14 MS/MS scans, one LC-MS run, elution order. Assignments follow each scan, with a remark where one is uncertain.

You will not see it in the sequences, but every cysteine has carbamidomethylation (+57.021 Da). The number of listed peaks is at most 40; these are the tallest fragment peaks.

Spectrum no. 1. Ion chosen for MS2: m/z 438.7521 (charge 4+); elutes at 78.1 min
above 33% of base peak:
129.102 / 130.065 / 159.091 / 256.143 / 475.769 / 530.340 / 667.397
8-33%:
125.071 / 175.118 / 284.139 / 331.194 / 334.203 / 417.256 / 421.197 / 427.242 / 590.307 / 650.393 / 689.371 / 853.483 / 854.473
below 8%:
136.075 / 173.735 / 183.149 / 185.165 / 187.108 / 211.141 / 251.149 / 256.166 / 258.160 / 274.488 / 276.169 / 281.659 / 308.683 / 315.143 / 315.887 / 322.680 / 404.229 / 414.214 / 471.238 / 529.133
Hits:
  FKQWVIPWHLNKR [confident]
Modified residues: none
Molecular formula: C86H126N24O16
Organism: Homo sapiens
Peak labels: 175.118 = y1, 417.256 = y3, 530.340 = y4, 667.397 = y5, 334.203 = y5^2, 853.483 = y6, 427.242 = y6^2, 475.769 = y7^2, 276.169 = b2, 404.229 = b3, 590.307 = b4, 689.371 = b5, 258.160 = b2-H2O, 251.149 = int(HL), 256.143 = int(PW-CO), 284.139 = int(PW), 315.143 = int(QW), 414.214 = int(QWV), 421.197 = int(PWH), 159.091 = imm. W

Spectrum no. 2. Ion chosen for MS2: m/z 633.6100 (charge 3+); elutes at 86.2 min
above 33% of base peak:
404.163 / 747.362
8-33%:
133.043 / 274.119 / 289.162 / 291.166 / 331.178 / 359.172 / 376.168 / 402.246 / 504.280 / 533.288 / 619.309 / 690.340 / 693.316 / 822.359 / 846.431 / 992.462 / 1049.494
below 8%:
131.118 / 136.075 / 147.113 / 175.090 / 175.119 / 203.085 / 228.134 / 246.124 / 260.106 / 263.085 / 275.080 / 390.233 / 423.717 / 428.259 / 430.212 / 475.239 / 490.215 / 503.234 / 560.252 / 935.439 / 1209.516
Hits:
  MAGVMAQCGGLECMLNR picked at isotope +1 [likely]
  MAGVMAQ[Deamidated]CGGLECMLNR [unlikely]
Organism: Homo sapiens
Peak labels (top candidate): 175.119 = y1, 289.162 = y2, 402.246 = y3, 533.288 = y4, 693.316 = y5, 822.359 = y6, 935.439 = y7, 992.462 = y8, 1049.494 = y9, 1209.516 = y10, 203.085 = b2, 260.106 = b3, 359.172 = b4, 490.215 = b5, 175.090 = a2, 331.178 = a4, 228.134 = int(AGV), 275.080 = int(CGG), 430.212 = int(VMAQ), 133.043 = imm. C(cam)

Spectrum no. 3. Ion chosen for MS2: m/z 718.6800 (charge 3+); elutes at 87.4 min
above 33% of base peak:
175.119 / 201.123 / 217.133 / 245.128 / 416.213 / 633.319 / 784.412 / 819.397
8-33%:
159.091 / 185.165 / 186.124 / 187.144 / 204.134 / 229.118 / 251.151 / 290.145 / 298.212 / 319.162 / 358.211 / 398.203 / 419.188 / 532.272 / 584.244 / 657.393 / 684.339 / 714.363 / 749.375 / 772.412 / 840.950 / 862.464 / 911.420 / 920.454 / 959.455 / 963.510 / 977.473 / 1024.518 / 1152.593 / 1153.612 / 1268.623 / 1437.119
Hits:
  GKLFDSTIADEGTWTLEDR [probable]
Modified residues: none
Molecular formula: C94H144N24O34
Organism: Homo sapiens
Peak labels: 175.119 = y1, 290.145 = y2, 419.188 = y3, 532.272 = y4, 633.319 = y5, 819.397 = y6, 920.454 = y7, 977.473 = y8, 186.124 = b2, 749.375 = b7, 862.464 = b8, 959.455 = y8-H2O, 159.091 = imm. W

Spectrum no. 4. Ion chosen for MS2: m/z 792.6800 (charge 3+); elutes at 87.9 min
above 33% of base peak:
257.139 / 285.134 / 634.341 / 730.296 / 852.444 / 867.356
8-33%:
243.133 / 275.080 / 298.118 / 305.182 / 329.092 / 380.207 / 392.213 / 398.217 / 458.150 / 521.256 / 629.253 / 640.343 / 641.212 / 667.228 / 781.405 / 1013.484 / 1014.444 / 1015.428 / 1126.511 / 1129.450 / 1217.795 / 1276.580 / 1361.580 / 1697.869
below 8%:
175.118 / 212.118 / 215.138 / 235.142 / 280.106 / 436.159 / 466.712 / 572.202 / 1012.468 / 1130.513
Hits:
  HFIEITDDQFDFHTYCMR picked at isotope +1 [probable]
Modified residues: only the fixed ones
Molecular formula: C106H147N27O32S2
Organism: Homo sapiens
Peak labels: 175.118 = y1, 629.253 = y4, 730.296 = y5, 867.356 = y6, 1129.450 = y8, 285.134 = b2, 398.217 = b3, 640.343 = b5, 380.207 = b3-H2O, 257.139 = a2, 215.138 = int(IT), 243.133 = int(IE)

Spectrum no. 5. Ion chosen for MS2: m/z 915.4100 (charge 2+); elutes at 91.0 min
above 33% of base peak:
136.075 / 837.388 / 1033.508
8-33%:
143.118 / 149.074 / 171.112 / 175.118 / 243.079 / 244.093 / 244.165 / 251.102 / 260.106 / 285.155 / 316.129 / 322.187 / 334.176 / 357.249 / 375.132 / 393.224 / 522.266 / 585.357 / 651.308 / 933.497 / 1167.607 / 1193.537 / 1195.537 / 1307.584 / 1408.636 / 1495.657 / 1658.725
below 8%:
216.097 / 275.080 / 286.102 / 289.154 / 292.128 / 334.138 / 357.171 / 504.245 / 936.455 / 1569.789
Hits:
  AVYSTNCPVWEEAFR picked at isotope +1 [probable]
Modified residues: only the fixed ones
Molecular formula: C82H117N21O25S
Organism: Homo sapiens
Peak labels: 175.118 = y1, 322.187 = y2, 393.224 = y3, 522.266 = y4, 651.308 = y5, 837.388 = y6, 936.455 = y7, 1033.508 = y8, 1193.537 = y9, 1408.636 = y11, 1495.657 = y12, 1658.725 = y13, 171.112 = b2, 334.176 = b3, 504.245 = b5-H2O, 143.118 = a2, 216.097 = int(TN), 251.102 = int(YS), 275.080 = int(NC), 316.129 = int(WE), 136.075 = imm. Y

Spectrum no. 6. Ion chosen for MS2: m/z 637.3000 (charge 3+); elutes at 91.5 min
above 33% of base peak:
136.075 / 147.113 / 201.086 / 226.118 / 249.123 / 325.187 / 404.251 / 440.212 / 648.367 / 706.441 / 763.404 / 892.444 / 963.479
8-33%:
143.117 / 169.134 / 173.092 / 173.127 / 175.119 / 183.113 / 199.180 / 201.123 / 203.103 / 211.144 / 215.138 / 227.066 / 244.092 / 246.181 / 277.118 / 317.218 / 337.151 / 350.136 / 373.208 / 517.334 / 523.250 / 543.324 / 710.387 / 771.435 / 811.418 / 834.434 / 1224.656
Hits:
  FEPQVDTEAEDMISAVK picked at isotope +1 [probable]
Modified residues: none
Molecular formula: C82H129N19O31S
Organism: Homo sapiens
Peak labels: 147.113 = y1, 246.181 = y2, 317.218 = y3, 404.251 = y4, 517.334 = y5, 648.367 = y6, 763.404 = y7, 892.444 = y8, 963.479 = y9, 277.118 = b2, 249.123 = a2, 173.092 = int(EA-CO), 173.127 = int(IS-CO), 183.113 = int(IS-H2O), 201.086 = int(EA), 201.123 = int(IS), 226.118 = int(PQ), 325.187 = int(PQV), 440.212 = int(PQVD)

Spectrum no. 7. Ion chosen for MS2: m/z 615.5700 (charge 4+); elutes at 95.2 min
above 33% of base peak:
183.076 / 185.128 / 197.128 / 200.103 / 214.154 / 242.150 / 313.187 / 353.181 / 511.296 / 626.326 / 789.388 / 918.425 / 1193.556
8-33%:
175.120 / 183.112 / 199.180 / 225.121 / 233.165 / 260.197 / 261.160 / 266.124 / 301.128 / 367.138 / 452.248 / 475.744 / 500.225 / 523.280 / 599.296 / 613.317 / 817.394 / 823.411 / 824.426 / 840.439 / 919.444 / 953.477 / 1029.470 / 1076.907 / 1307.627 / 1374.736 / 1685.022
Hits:
  LAQLQVAYHQLFQEYDNHIK picked at isotope +1 [probable]
Modified residues: none
Molecular formula: C113H168N30O32
Organism: Homo sapiens
Peak labels: 260.197 = y2, 511.296 = y4, 626.326 = y5, 789.388 = y6, 918.425 = y7, 1193.556 = y9, 185.128 = b2, 313.187 = b3, 1029.470 = y8-NH3, 367.138 = int(DNH), 500.225 = int(AYHQ)

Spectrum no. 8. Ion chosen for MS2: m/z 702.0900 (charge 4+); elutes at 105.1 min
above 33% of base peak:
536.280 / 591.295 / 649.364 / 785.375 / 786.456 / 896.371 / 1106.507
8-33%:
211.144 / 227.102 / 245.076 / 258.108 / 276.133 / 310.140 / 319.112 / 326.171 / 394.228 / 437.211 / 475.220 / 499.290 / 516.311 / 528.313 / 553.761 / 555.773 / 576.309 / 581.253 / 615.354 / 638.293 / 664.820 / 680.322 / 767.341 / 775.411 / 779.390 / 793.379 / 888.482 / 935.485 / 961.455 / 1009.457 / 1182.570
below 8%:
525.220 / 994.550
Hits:
  SYHHLFPLDAFQEIPLEEYNGER picked at isotope +1 [probable]
Modified residues: none
Molecular formula: C129H182N32O39
Peak labels: 475.220 = y4, 767.341 = y6, 896.371 = y7, 1009.457 = y8, 1106.507 = y9, 553.761 = y9^2, 525.220 = b4, 638.293 = b5, 785.375 = b6, 555.773 = b9^2, 591.295 = b10^2, 664.820 = b11^2, 793.379 = b13^2, 211.144 = int(PL), 258.108 = int(QE), 276.133 = int(FQ), 326.171 = int(PLD)

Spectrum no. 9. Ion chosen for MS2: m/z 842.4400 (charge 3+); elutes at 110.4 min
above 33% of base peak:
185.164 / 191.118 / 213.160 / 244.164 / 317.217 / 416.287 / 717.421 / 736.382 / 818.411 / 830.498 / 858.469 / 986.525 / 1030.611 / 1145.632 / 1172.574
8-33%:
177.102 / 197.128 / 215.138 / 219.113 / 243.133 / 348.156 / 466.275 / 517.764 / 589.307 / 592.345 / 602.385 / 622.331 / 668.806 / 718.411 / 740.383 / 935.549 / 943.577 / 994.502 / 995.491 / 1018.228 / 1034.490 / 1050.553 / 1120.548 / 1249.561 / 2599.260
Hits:
  LVLEHSKDDDN[Deamidated]LDSLLDSVVGLK [possible]
  LVLEHSKDDDNLDSLLDSVVGLK picked at isotope +1 [unlikely]
Organism: Homo sapiens
Peak labels (top candidate): 317.217 = y3, 416.287 = y4, 602.385 = y6, 717.421 = y7, 830.498 = y8, 943.577 = y9, 1030.611 = y10, 1145.632 = y11, 213.160 = b2, 592.345 = b5, 736.382 = y14-NH3^2, 1249.561 = b11-H2O, 185.164 = a2, 215.138 = int(LE-CO), 243.133 = int(LE)

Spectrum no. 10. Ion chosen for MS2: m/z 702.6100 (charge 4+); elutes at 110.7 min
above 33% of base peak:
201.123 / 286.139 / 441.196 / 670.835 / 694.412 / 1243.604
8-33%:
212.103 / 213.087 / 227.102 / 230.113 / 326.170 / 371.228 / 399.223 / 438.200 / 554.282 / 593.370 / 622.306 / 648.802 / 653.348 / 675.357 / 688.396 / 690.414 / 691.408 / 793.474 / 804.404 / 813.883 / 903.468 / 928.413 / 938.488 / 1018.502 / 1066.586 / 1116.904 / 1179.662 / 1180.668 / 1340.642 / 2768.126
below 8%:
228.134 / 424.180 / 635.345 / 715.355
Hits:
  GLDIPEVDLVIQSSPPQDVESYIHR picked at isotope +1 [possible]
  GLDIPEVDLVIQ[Deamidated]SSPPQDVESYIHR [unlikely]
Organism: Homo sapiens
Peak labels (top candidate): 675.357 = y5, 804.404 = y6, 903.468 = y7, 1018.502 = y8, 1243.604 = y10, 622.306 = y10^2, 670.835 = y11^2, 286.139 = b3, 399.223 = b4, 371.228 = a4, 227.102 = int(PE), 326.170 = int(DIP), 438.200 = int(PPQD), 441.196 = int(PEVD), 554.282 = int(PEVDL), 653.348 = int(PEVDLV)

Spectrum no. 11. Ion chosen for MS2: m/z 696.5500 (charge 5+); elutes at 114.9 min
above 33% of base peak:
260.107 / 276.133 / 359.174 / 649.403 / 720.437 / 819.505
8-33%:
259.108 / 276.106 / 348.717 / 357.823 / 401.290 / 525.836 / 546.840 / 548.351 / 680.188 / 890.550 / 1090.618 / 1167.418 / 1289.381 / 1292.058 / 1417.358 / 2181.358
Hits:
  FQMQ[Deamidated]VLPQCGHAVHEDAPDKVAEAVATFLIR [possible]
  FQMQVLPQ[Deamidated]CGHAVHEDAPDKVAEAVATFLIR [unlikely]
  FQMQVLPQCGHAVHEDAPDKVAEAVATFLIR picked at isotope +1 [unlikely]
Organism: Homo sapiens
Peak labels (top candidate): 401.290 = y3, 548.351 = y4, 649.403 = y5, 720.437 = y6, 819.505 = y7, 890.550 = y8, 1090.618 = y10, 276.133 = b2, 259.108 = b2-NH3, 260.107 = int(QM)

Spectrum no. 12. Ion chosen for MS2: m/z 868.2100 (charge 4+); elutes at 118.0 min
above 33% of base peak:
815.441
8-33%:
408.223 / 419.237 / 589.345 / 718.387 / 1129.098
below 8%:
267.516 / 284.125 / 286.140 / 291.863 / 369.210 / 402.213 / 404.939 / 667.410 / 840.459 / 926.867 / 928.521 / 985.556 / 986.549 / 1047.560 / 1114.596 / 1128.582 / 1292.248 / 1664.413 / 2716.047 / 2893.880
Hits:
  AKGPVTIPYPLFQSHVEDLYVEGLPEGIPFR picked at isotope +1 [probable]
  AKGPVTIPYPLFQ[Deamidated]SHVEDLYVEGLPEGIPFR [unlikely]
Modified residues: none
Molecular formula: C164H246N38O45
Organism: Homo sapiens
Peak labels (top candidate): 419.237 = y3, 589.345 = y5, 718.387 = y6, 815.441 = y7, 408.223 = y7^2, 928.521 = y8, 985.556 = y9, 1114.596 = y10, 667.410 = b7, 1128.582 = b20^2, 402.213 = y3-NH3, 284.125 = int(PEG), 286.140 = int(VEG)

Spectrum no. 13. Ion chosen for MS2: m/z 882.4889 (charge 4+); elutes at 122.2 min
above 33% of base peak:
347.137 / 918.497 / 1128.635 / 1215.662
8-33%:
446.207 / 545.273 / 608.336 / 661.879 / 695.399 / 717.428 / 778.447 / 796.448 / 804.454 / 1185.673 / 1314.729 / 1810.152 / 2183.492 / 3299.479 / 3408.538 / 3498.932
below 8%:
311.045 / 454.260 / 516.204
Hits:
  SMQVVPLDKQITIIDSPSFIVSPLNSSSALALR [probable]
Modified residues: none
Molecular formula: C157H264N40O49S
Organism: Homo sapiens
Peak labels: 717.428 = y7, 804.454 = y8, 918.497 = y9, 1128.635 = y11, 1215.662 = y12, 608.336 = y12^2, 1314.729 = y13, 347.137 = b3, 446.207 = b4, 545.273 = b5

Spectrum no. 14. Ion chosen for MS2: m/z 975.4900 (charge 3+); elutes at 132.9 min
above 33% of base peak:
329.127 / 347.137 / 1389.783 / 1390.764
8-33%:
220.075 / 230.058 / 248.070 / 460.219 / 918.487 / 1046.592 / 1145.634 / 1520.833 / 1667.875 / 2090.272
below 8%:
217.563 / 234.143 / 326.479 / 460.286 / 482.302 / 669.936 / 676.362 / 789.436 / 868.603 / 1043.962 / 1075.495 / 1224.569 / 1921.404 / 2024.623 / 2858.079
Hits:
  CSVLPLSQN[Deamidated]QEFMPFVKELSEALTR [possible]
  CSVLPLSQ[Deamidated]NQEFMPFVKELSEALTR [unlikely]
  CSVLPLSQNQ[Deamidated]EFMPFVKELSEALTR [unlikely]
Organism: Homo sapiens
Peak labels (top candidate): 460.286 = y4, 676.362 = y6, 789.436 = y7, 918.487 = y8, 1046.592 = y9, 1145.634 = y10, 1389.783 = y12, 1520.833 = y13, 1667.875 = y14, 248.070 = b2, 347.137 = b3, 460.219 = b4, 230.058 = b2-H2O, 329.127 = b3-H2O, 1224.569 = b21-NH3^2, 220.075 = a2

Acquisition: Derived from Homo sapiens. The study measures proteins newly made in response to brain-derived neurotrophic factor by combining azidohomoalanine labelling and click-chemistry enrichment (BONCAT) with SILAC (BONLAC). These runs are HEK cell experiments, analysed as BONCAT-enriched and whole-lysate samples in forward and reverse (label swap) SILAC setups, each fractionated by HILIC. Sample details: material: cultured cells; fraction: HILIC fraction 13. Digestion enzyme: trypsin. Fragmentation was done with HCD.